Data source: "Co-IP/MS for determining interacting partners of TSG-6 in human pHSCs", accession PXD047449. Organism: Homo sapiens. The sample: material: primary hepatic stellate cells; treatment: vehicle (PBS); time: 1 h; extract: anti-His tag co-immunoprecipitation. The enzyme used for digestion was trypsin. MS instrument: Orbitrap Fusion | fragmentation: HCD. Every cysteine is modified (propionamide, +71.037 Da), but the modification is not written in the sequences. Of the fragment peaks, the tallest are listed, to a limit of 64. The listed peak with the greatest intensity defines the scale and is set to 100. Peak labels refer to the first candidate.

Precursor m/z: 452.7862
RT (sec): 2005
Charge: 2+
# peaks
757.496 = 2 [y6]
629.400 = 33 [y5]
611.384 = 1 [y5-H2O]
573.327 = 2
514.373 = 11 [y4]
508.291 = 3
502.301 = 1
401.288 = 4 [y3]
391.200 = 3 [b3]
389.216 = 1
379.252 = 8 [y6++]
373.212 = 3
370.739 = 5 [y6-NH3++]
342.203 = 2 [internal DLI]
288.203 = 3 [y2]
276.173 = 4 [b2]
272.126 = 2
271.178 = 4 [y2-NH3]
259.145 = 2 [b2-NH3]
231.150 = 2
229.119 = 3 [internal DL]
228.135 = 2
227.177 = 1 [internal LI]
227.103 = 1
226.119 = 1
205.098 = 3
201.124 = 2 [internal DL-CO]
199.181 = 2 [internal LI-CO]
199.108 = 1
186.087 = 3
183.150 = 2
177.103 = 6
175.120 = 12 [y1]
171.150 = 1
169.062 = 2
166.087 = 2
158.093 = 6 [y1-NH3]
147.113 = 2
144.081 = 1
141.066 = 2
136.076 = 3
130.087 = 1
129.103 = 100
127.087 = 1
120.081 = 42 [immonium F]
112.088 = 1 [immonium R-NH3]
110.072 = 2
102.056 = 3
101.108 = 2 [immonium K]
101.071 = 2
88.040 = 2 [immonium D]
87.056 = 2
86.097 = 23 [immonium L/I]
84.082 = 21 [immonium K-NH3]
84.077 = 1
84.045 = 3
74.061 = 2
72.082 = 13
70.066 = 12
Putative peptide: FKDLILR
ID confidence: secure, 99%
Alternative assignments: none
Mods: none; Formula: C43H73N11O10; Calculated monoisotopic mass: 903.5542 Da; Share of listed intensity explained: 51%; Backbone bonds with an ion: 6 of 6; Protein match: Dual specificity tyrosine-phosphorylation-regulated kinase 1A (DYRK1A, Q13627)